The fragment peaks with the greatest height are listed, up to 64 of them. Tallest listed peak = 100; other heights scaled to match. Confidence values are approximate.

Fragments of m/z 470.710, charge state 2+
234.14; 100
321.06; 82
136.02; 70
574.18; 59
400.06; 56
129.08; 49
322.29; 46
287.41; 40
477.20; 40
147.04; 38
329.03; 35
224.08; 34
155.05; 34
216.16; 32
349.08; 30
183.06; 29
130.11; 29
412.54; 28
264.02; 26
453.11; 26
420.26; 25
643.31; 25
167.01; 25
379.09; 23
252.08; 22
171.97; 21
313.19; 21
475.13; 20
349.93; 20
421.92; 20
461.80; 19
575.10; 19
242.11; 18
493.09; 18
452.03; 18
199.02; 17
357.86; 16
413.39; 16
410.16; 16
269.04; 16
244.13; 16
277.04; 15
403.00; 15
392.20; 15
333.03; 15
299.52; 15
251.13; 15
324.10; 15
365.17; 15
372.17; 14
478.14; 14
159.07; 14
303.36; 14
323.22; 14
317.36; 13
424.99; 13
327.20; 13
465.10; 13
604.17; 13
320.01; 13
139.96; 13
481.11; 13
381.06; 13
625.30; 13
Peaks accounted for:
ion	m/z
y1-H2O	129.08
y1	147.04
a2	171.97
b2-NH3	183.06
y2	234.14
b3-H3PO4	269.04
y3	333.03
b3-H2O	349.08
y4	420.26
parent-H2O 2+	461.80
y5	477.20
y5 M+1	478.14
y6	574.18
y6 M+1	575.10
y7-H3PO4	643.31
Proposed sequence: QAS(+79.97)PGSVSK (high)
PTMs: phosphorylation on S3
Molecular formula: C35H62N11O17P
Share of listed intensity explained: 31%
From protein: Insulin-like growth factor 2 mRNA-binding protein 3 (Igf2bp3, Q9CPN8)
Location: 182-190

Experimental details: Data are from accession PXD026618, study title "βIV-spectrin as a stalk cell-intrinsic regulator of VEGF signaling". Taxonomy: Mus musculus. Sample details: material: endothelial cells; extract: phosphopeptide enrichment, TiO2. Acquired on Orbitrap Fusion Lumos. Low-resolution MS/MS; allow 0.5 m/z on fragment masses.